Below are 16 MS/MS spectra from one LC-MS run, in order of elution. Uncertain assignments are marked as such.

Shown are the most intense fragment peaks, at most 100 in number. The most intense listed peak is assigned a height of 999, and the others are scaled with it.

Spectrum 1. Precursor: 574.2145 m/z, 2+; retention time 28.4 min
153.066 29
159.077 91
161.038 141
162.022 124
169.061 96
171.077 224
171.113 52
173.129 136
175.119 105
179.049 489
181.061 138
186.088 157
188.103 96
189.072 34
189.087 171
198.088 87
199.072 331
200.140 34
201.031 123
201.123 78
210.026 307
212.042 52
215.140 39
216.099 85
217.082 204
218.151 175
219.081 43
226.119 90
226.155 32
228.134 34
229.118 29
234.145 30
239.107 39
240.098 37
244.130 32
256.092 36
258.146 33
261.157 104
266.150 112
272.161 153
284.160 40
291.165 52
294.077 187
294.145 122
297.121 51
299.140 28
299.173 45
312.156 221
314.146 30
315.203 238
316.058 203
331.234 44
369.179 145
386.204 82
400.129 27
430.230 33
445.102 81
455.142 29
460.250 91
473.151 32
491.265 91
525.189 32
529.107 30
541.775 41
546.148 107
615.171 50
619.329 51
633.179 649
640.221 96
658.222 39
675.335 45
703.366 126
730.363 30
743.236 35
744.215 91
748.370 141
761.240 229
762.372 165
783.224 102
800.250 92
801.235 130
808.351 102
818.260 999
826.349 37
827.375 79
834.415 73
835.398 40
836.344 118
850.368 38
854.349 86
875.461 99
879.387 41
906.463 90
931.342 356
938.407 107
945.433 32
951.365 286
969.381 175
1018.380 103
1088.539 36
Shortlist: {"ESLGQSTEDC[+57.0215] with a sodium ion in place of a proton (+21.982 Da); the site is not settled": 0.90}
Precursor neutral mass: 1146.414 Da
Peak labels: [(179.049, "y1"), (294.077, "y2"), (445.102, "y3"), (546.148, "y4"), (633.179, "y5"), (761.240, "y6"), (818.260, "y7"), (931.342, "y8"), (1018.380, "y9"), (217.082, "b2"), (854.349, "b8"), (969.381, "b9"), (161.038, "y1-18"), (615.171, "y5-18"), (743.236, "y6-18"), (744.215, "y6-17"), (800.250, "y7-18"), (801.235, "y7-17"), (199.072, "b2-18"), (312.156, "b3-18"), (369.179, "b4-18"), (836.344, "b8-18"), (951.365, "b9-18"), (189.087, "a2"), (171.113, "int(LG)"), (173.129, "int(SL-28)"), (186.088, "int(GQ)"), (188.103, "int(QS-28)"), (198.088, "int(QS-18)"), (201.123, "int(SL)"), (216.099, "int(QS)"), (258.146, "int(SLG)"), (299.173, "int(LGQ)"), (386.204, "int(SLGQ)"), (455.142, "int(STE[+21.9819]D)")]

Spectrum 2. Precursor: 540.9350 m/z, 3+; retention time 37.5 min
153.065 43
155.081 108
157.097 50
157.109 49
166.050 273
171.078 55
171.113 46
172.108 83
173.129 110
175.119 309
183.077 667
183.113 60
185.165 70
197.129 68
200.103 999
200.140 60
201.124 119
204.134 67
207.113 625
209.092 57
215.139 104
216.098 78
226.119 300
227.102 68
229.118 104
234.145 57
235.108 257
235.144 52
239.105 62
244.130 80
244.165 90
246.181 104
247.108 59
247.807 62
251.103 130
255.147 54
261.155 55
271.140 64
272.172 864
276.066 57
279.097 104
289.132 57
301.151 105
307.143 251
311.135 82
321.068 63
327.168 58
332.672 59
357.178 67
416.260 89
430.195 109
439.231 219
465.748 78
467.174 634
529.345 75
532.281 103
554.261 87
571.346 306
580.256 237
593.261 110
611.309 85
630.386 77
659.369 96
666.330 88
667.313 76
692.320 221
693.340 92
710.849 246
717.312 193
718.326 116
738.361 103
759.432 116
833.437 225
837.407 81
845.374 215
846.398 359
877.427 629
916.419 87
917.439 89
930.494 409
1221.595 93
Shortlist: {"AQAQTDKPSLIC[+57.0215]C[+57.0215]K selected as M+1": 0.99}
Share of listed intensity explained: 32%
Precursor neutral mass: 1619.783 Da (M+1 peak)
Peak labels: [(307.143, "y2"), (467.174, "y3"), (580.256, "y4"), (693.340, "y5"), (877.427, "y7"), (1221.595, "y10"), (710.849, "y12^2"), (200.103, "b2"), (271.140, "b3"), (289.132, "y2-18"), (666.330, "y11-18^2"), (183.077, "b2-17"), (172.108, "a2"), (301.151, "int(AQT)")]

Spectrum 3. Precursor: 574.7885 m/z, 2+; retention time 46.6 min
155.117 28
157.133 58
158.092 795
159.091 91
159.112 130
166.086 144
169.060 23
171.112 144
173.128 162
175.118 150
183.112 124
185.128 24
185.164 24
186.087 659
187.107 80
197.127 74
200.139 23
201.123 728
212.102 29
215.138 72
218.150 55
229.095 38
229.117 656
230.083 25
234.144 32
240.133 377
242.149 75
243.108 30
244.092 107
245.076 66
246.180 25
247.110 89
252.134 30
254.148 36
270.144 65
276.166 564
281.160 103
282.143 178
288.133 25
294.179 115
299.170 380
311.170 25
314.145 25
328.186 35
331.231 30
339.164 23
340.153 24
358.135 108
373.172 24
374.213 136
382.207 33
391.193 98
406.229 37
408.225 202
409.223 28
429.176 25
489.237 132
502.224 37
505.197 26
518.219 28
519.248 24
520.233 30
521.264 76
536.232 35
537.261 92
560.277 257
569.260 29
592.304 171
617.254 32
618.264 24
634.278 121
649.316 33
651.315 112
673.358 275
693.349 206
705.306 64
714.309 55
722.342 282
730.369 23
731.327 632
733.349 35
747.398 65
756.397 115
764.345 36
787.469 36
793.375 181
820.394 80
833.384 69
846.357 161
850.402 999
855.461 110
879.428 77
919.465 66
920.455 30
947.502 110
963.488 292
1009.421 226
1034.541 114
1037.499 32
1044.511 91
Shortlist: {"VEVM[+15.9949]LADAQR selected as M+1": 0.90}
Share of listed intensity explained: 27%
Precursor neutral mass: 1147.562 Da (M+1 peak)
Peak labels: [(175.118, "y1"), (374.213, "y3"), (489.237, "y4"), (560.277, "y5"), (673.358, "y6"), (820.394, "y7"), (919.465, "y8"), (229.117, "b2"), (328.186, "b3"), (158.092, "y1-17"), (756.397, "y7-64"), (855.461, "y8-64"), (201.123, "a2")]

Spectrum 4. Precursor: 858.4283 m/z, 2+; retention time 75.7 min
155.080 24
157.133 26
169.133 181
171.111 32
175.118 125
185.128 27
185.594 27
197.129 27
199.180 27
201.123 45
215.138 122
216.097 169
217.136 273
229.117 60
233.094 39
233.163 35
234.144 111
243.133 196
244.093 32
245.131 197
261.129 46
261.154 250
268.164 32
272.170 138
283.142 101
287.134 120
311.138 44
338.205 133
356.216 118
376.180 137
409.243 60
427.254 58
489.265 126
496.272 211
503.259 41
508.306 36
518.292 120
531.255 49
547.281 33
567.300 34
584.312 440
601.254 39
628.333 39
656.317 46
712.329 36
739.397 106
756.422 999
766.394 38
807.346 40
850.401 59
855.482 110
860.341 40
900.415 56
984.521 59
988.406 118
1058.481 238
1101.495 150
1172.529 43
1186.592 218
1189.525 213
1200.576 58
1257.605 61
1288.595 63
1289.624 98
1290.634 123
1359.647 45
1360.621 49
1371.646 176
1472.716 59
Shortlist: {"ELLAVMSASNDPNTPR selected as M+1": 0.99}
Share of listed intensity explained: 27%
Precursor neutral mass: 1714.842 Da (M+1 peak)
Peak labels: [(175.118, "y1"), (272.170, "y2"), (584.312, "y5"), (900.415, "y8"), (1058.481, "y10"), (1189.525, "y11"), (1288.595, "y12"), (1472.716, "y14"), (243.133, "b2"), (356.216, "b3"), (427.254, "b4"), (338.205, "b3-18"), (409.243, "b4-18"), (508.306, "b5-18"), (215.138, "a2")]

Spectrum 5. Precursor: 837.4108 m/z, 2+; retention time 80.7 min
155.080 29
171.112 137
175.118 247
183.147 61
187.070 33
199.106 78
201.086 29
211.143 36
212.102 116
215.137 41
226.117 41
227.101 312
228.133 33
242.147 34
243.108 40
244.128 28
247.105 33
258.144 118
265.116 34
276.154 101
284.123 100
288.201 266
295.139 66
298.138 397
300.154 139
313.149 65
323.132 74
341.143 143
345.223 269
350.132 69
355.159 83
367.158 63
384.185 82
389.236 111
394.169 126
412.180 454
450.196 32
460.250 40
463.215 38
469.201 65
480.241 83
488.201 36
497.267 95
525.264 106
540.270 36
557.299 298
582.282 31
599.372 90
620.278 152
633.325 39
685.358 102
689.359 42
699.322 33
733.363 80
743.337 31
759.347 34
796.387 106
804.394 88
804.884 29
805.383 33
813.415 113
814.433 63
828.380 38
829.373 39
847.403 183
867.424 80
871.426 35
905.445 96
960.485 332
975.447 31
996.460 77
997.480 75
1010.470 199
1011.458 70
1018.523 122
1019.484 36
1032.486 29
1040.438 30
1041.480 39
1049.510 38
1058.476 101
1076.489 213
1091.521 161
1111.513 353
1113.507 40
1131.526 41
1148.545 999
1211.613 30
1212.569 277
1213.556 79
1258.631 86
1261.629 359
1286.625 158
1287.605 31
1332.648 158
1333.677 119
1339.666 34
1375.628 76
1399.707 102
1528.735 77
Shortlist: {"GGPEAIGMFQQPDAVR selected as M+1": 0.99}
Share of listed intensity explained: 53%
Precursor neutral mass: 1672.807 Da (M+1 peak)
Peak labels: [(175.118, "y1"), (345.223, "y3"), (460.250, "y4"), (557.299, "y5"), (685.358, "y6"), (813.415, "y7"), (960.485, "y8"), (1091.521, "y9"), (1148.545, "y10"), (1261.629, "y11"), (212.102, "b3"), (341.143, "b4"), (412.180, "b5"), (525.264, "b6"), (582.282, "b7"), (1213.556, "b12"), (540.270, "y5-17"), (796.387, "y7-17"), (1131.526, "y10-17"), (323.132, "b4-18"), (394.169, "b5-18"), (313.149, "a4"), (384.185, "a5"), (497.267, "a6"), (828.380, "p-17^2"), (155.080, "int(GP)"), (171.112, "int(IG)"), (187.070, "int(DA)"), (199.106, "int(PE-28)"), (201.086, "int(EA)"), (226.117, "int(QP)"), (227.101, "int(PE)"), (242.147, "int(AIG)"), (284.123, "int(GPE)"), (298.138, "int(PEA)"), (355.159, "int(GPEA)"), (469.201, "int(QQPD)")]

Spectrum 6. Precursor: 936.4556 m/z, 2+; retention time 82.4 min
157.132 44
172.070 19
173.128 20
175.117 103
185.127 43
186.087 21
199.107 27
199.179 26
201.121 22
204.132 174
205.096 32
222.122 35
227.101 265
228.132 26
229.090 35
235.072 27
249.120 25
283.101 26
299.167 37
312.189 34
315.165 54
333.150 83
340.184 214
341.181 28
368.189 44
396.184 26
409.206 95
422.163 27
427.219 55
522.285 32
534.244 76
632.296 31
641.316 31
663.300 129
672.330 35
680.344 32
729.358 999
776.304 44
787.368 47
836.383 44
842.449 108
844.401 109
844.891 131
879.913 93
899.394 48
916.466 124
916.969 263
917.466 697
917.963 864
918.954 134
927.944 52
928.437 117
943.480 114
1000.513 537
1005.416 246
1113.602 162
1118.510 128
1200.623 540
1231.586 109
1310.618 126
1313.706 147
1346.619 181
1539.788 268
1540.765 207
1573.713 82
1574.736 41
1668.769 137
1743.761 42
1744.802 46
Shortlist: {"LANGGIDLITQGYSNEGK + a sodium ion in place of a proton (+21.982 Da) (site open)": 0.90}
Precursor neutral mass: 1870.897 Da
Peak labels: [(204.132, "y2"), (776.304, "y7"), (1005.416, "y9"), (1118.510, "y10"), (1231.586, "y11"), (1346.619, "y12"), (1573.713, "y15"), (787.368, "y15^2"), (844.401, "y16^2"), (879.913, "y17^2"), (185.127, "b2"), (299.167, "b3"), (641.316, "b7"), (1668.769, "b16"), (396.184, "b5-17"), (157.132, "a2"), (927.944, "p-17^2")]

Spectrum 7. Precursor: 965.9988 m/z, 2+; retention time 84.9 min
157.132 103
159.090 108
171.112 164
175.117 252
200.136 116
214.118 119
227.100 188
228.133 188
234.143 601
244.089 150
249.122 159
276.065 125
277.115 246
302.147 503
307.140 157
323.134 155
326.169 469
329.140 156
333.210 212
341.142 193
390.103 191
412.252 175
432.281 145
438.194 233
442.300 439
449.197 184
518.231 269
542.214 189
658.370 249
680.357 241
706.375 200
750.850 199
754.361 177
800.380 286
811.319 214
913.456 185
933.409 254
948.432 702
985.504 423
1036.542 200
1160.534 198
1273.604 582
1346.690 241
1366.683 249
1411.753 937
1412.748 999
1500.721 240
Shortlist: {"ATFEAPGDHVILPEVVSK with a sodium ion in place of a proton (+21.982 Da); the site is not settled": 0.40}
Precursor neutral mass: 1929.983 Da
Peak labels: [(234.143, "y2"), (333.210, "y3"), (432.281, "y4"), (658.370, "y6"), (1411.753, "y13"), (706.375, "y13^2"), (449.197, "b4"), (811.319, "b8"), (1160.534, "b11"), (1273.604, "b12"), (302.147, "b3-18"), (326.169, "int(PEV)"), (1412.748, "y13 isotope")]

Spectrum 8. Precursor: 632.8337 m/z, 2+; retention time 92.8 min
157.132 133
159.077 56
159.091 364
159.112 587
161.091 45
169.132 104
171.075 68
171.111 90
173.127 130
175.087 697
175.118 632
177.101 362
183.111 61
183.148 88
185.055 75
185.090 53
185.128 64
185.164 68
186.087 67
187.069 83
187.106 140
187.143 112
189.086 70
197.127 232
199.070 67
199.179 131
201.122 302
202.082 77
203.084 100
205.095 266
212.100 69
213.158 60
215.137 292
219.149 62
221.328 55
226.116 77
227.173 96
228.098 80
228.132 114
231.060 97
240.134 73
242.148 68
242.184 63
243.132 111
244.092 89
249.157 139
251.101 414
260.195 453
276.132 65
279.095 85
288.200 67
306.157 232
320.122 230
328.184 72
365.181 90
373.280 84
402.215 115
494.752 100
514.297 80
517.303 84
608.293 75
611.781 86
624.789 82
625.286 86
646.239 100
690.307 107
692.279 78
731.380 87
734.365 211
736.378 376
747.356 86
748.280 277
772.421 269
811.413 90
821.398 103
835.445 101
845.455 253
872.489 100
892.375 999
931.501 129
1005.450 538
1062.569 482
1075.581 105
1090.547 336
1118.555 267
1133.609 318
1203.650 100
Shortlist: {"MAGGLVPEDLIK, carrying a sodium ion in place of a proton (+21.982 Da) at an undetermined site": 0.90}
Precursor neutral mass: 1263.653 Da
Peak labels: [(260.195, "y2"), (373.280, "y3"), (736.378, "y6"), (835.445, "y7"), (1062.569, "y10"), (1133.609, "y11"), (203.084, "b2"), (892.375, "b9"), (1005.450, "b10"), (1118.555, "b11"), (242.184, "y2-18"), (931.501, "y8-17"), (175.087, "a2"), (1090.547, "a11"), (186.087, "int(AGG)"), (228.132, "int(GGL)")]

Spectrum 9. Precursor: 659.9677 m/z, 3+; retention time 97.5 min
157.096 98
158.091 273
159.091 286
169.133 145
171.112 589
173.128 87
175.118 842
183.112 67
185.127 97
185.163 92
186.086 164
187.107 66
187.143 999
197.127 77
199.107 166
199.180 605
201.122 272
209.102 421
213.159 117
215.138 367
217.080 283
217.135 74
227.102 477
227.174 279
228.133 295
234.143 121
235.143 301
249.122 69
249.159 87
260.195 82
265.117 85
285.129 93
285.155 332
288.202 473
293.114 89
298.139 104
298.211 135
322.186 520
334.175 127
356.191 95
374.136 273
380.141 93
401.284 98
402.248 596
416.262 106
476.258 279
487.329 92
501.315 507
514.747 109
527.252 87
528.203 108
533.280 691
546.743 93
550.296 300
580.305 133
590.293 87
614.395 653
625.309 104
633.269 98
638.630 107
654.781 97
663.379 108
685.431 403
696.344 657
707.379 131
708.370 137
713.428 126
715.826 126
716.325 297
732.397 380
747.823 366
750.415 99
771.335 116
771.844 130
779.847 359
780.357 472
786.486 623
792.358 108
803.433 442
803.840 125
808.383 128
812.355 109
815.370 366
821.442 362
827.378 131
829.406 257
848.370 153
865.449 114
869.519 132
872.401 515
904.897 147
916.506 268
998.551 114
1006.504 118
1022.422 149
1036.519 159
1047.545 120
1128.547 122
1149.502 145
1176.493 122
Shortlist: {"GLNAQWTDGGLM[+15.9949]YGGPFR plus a sodium ion in place of a proton (+21.982 Da), site not determined": 0.80, "GLNAQW[+15.9949]TDGGLMYGGPFR, carrying a sodium ion in place of a proton (+21.982 Da) at an undetermined site": 0.05}
Same sequence; the site is what is uncertain.
Precursor neutral mass: 1976.881 Da
Peak labels under the best match: [(175.118, "y1"), (322.186, "y2"), (476.258, "y4"), (533.280, "y5"), (696.344, "y6"), (654.781, "y12^2"), (747.823, "y13^2"), (171.112, "b2"), (285.155, "b3"), (356.191, "b4"), (1022.422, "b10"), (158.091, "y1-17"), (1006.504, "y10-64"), (715.826, "y13-64^2"), (638.630, "p-64^3"), (228.133, "int(GGL)"), (159.091, "immonium W")]

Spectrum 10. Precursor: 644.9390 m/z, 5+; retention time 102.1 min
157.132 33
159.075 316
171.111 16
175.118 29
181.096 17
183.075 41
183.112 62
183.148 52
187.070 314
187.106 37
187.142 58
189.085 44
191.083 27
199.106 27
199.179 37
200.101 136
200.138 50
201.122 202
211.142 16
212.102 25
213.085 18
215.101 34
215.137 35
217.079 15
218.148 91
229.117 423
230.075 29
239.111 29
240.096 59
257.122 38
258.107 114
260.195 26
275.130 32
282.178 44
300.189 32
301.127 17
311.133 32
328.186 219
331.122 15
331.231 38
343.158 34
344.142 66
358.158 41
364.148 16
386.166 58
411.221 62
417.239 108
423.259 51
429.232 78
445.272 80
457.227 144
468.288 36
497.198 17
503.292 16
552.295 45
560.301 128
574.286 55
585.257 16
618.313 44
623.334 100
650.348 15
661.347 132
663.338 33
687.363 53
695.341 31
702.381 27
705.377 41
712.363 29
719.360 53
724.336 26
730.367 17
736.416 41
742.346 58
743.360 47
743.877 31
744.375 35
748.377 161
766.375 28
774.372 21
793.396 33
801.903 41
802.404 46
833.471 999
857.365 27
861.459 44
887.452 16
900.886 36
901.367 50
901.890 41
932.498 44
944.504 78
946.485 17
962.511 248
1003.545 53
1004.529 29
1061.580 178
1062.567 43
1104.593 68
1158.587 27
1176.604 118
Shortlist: {"DAAQQAGIFHHLITLPTYHTAALSTDNLAK selected as M+2": 0.99}
Share of listed intensity explained: 32%
Precursor neutral mass: 3219.659 Da (M+2 peak)
Peak labels: [(218.148, "y2"), (331.231, "y3"), (445.272, "y4"), (560.301, "y5"), (661.347, "y6"), (748.377, "y7"), (861.459, "y8"), (932.498, "y9"), (1003.545, "y10"), (1104.593, "y11"), (801.903, "y15^2"), (187.070, "b2"), (258.107, "b3"), (386.166, "b4"), (585.257, "b6"), (200.138, "y2-18"), (201.122, "y2-17"), (730.367, "y7-18"), (744.375, "y14-18^2"), (793.396, "y15-17^2"), (240.096, "b3-18"), (497.198, "b5-17"), (743.877, "b14-17^2"), (159.075, "a2"), (257.122, "int(QAG)"), (331.122, "int(TDN)"), (343.158, "int(DNL)"), (802.404, "y15^2 isotope")]

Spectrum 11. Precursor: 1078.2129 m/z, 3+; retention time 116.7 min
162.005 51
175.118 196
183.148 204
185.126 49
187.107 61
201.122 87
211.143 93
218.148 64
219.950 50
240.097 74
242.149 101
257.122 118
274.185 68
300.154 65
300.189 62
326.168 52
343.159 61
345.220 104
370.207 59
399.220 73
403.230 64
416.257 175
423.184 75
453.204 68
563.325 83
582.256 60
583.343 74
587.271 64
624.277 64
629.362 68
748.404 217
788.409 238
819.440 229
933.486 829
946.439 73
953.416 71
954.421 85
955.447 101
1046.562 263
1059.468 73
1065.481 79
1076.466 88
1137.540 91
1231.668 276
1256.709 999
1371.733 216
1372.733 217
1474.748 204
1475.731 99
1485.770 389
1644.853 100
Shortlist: {"APSVFM[+15.9949]QNGGATSLQQLNDPLINANAFAAVR selected as M+1": 0.85}
Share of listed intensity explained: 67%
Precursor neutral mass: 3231.617 Da (M+1 peak)
Peak labels: [(175.118, "y1"), (274.185, "y2"), (345.220, "y3"), (416.257, "y4"), (563.325, "y5"), (748.404, "y7"), (819.440, "y8"), (933.486, "y9"), (1046.562, "y10"), (1256.709, "y12"), (1371.733, "y13"), (1485.770, "y14"), (1076.466, "b11"), (1059.468, "b11-17"), (183.148, "int(PL-28)"), (187.107, "int(SV)"), (201.122, "int(SL)"), (211.143, "int(PL)"), (242.149, "int(LQ)"), (257.122, "int(QQ)"), (326.168, "int(DPL)"), (343.159, "int(LND)"), (370.207, "int(LQQ)"), (1372.733, "y13 isotope")]

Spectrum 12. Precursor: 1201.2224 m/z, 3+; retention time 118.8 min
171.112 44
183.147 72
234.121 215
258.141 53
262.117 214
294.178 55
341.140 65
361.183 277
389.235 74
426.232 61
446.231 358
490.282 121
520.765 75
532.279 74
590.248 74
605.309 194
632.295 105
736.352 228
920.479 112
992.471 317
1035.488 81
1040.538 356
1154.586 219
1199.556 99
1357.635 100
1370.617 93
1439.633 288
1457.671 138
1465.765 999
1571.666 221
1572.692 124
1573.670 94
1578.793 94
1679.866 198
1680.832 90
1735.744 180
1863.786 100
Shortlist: {"NFVKPDQYPFTSAAGLEYDSGNYDALMDTLEK selected as M+2": 0.85}
Share of listed intensity explained: 41%
Precursor neutral mass: 3600.645 Da (M+2 peak)
Peak labels: [(389.235, "y3"), (490.282, "y4"), (605.309, "y5"), (736.352, "y6"), (920.479, "y8"), (1035.488, "y9"), (1571.666, "y14"), (1863.786, "y16"), (262.117, "b2"), (361.183, "b3"), (992.471, "b8"), (258.141, "y2-18"), (1439.633, "y13-17"), (234.121, "a2"), (341.140, "int(PDQ)")]

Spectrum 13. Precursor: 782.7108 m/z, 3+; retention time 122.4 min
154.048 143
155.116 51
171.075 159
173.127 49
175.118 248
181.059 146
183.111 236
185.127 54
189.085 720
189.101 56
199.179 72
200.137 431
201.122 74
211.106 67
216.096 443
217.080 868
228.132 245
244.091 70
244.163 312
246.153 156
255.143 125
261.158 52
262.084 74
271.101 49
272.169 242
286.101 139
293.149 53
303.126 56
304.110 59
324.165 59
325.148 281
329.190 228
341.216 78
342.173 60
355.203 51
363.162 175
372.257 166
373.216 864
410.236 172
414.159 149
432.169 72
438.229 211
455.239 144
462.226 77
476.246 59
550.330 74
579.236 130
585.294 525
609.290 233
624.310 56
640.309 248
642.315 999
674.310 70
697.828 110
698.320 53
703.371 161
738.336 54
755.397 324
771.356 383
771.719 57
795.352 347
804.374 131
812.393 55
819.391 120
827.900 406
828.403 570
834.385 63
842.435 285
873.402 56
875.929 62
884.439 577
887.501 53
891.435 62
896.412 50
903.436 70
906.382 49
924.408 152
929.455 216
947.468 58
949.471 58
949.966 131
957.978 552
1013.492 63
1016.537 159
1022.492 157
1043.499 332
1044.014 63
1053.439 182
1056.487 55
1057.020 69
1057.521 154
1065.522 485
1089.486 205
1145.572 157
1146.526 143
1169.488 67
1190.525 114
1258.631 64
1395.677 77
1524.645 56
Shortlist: {"SESQFLIFDTLNSSLGPDTPR + a sodium ion in place of a proton (+21.982 Da) (site open)": 0.90}
Precursor neutral mass: 2345.111 Da
Peak labels: [(175.118, "y1"), (272.169, "y2"), (373.216, "y3"), (585.294, "y5"), (293.149, "y5^2"), (642.315, "y6"), (755.397, "y7"), (842.435, "y8"), (929.455, "y9"), (1043.499, "y10"), (697.828, "y13^2"), (771.356, "y14^2"), (827.900, "y15^2"), (884.439, "y16^2"), (957.978, "y17^2"), (1065.522, "y19^2"), (217.080, "b2"), (304.110, "b3"), (432.169, "b4"), (579.236, "b5"), (1089.486, "b9"), (1190.525, "b10"), (255.143, "y2-17"), (355.203, "y3-18"), (624.310, "y6-18"), (819.391, "y15-17^2"), (875.929, "y16-17^2"), (949.471, "y17-17^2"), (1013.492, "y18-17^2"), (286.101, "b3-18"), (414.159, "b4-18"), (674.310, "b6-18"), (189.085, "a2"), (173.127, "int(SL-28)"), (183.111, "int(SL-18)"), (200.137, "int(LN-28)"), (201.122, "int(SL)"), (216.096, "int(SQ)"), (228.132, "int(LN)"), (261.158, "int(FL)"), (363.162, "int(SQF)"), (476.246, "int(SQFL)"), (828.403, "y15^2 isotope")]

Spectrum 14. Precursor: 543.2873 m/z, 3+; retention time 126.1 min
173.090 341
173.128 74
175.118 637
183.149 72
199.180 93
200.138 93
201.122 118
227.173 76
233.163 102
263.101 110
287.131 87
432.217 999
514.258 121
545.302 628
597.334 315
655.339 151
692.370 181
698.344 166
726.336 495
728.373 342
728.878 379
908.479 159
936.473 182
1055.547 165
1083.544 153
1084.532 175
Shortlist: {"TAFDVVAPLFLGAER and a sodium ion in place of a proton (+21.982 Da), position not fixed by the fragments": 0.40}
Precursor neutral mass: 1626.840 Da
Peak labels: [(175.118, "y1"), (432.217, "y4"), (545.302, "y5"), (692.370, "y6"), (728.373, "y13^2"), (173.090, "b2"), (726.336, "b7"), (936.473, "b9"), (1083.544, "b10"), (287.131, "y2-17"), (698.344, "a7"), (908.479, "a9"), (1055.547, "a10"), (728.878, "y13^2 isotope")]

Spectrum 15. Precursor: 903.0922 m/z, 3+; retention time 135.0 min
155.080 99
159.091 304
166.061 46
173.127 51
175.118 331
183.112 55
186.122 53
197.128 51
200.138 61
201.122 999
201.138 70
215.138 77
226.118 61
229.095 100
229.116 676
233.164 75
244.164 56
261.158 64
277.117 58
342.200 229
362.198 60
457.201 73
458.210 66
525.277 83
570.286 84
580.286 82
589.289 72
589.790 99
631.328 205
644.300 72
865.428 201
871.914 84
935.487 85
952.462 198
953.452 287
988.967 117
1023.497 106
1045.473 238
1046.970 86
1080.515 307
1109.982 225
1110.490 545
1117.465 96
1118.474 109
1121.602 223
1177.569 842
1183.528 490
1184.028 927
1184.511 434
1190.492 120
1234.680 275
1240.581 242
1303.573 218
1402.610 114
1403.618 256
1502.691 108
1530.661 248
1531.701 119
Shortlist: {"DIIFENAYEWVQPGASSFGVNWR with a sodium ion in place of a proton (+21.982 Da) (unlocalised)": 0.90}
Precursor neutral mass: 2706.255 Da
Peak labels: [(175.118, "y1"), (631.328, "y5"), (865.428, "y7"), (952.462, "y8"), (1023.497, "y9"), (1080.515, "y10"), (1177.569, "y11"), (589.289, "y11^2"), (1045.473, "y18^2"), (1183.528, "y20^2"), (229.116, "b2"), (342.200, "b3"), (1117.465, "b9"), (1402.610, "b11"), (458.210, "y3-17"), (580.286, "y11-18^2"), (201.122, "a2"), (155.080, "int(PG)"), (226.118, "int(QP)"), (233.164, "int(IF-28)"), (261.158, "int(IF)"), (277.117, "int(FE)"), (159.091, "immonium W"), (589.790, "y11^2 isotope"), (1118.474, "b9 isotope"), (1184.028, "y20^2 isotope")]

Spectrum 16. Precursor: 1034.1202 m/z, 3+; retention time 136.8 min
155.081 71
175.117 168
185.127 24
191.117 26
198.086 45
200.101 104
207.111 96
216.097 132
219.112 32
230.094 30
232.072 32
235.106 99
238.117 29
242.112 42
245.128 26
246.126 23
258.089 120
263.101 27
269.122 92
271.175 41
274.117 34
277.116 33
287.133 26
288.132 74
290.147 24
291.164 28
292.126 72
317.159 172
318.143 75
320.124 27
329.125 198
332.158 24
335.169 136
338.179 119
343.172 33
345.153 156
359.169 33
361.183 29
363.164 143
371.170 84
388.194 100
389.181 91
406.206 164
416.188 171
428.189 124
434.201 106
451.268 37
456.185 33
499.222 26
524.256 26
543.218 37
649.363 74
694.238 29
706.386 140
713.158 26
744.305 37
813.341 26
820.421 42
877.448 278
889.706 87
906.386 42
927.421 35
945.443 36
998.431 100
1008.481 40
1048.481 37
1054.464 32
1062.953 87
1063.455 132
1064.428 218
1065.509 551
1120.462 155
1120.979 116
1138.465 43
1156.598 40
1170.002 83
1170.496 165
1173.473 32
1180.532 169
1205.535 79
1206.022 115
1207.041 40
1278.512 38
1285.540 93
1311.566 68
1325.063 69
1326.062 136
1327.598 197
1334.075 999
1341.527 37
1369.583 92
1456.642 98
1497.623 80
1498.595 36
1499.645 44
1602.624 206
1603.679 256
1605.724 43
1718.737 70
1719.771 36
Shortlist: {"AGSFAPC[+57.0215]AVDEALADFEFDGMGNGPTLYR with a sodium ion in place of a proton (+21.982 Da); the site is not settled": 0.90}
Precursor neutral mass: 3099.339 Da
Peak labels: [(175.117, "y1"), (338.179, "y2"), (451.268, "y3"), (649.363, "y5"), (706.386, "y6"), (820.421, "y7"), (877.448, "y8"), (1008.481, "y9"), (1065.509, "y10"), (1180.532, "y11"), (1327.598, "y12"), (1456.642, "y13"), (1603.679, "y14"), (906.386, "y16^2"), (998.431, "y18^2"), (1062.953, "y19^2"), (1120.462, "y20^2"), (1170.002, "y21^2"), (1205.535, "y22^2"), (1285.540, "y23^2"), (1334.075, "y24^2"), (1369.583, "y25^2"), (216.097, "b3"), (363.164, "b4"), (434.201, "b5"), (1497.623, "b15"), (1048.481, "y10-17"), (524.256, "y10-18^2"), (1054.464, "y19-17^2"), (1325.063, "y24-18^2"), (198.086, "b3-18"), (345.153, "b4-18"), (416.188, "b5-18"), (744.305, "b8-18"), (335.169, "a4"), (406.206, "a5"), (155.081, "int(GP)"), (185.127, "int(AL)"), (191.117, "int(FA-28)"), (207.111, "int(SF-28)"), (219.112, "int(FA)"), (230.094, "int(PC[+57.0215]-28)"), (232.072, "int(C[+57.0215]A)"), (235.106, "int(SF)"), (258.089, "int(PC[+57.0215])"), (263.101, "int(FD)"), (269.122, "int(NGP)"), (274.117, "int(GSF-18)"), (277.116, "int(FE)"), (292.126, "int(GSF)"), (320.124, "int(FDG)"), (329.125, "int(APC[+57.0215])"), (543.218, "int(PC[+57.0215]AVD)"), (1063.455, "y19^2 isotope"), (1170.496, "y21^2 isotope")]

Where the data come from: The digesting enzyme was trypsin. Run on Q Exactive.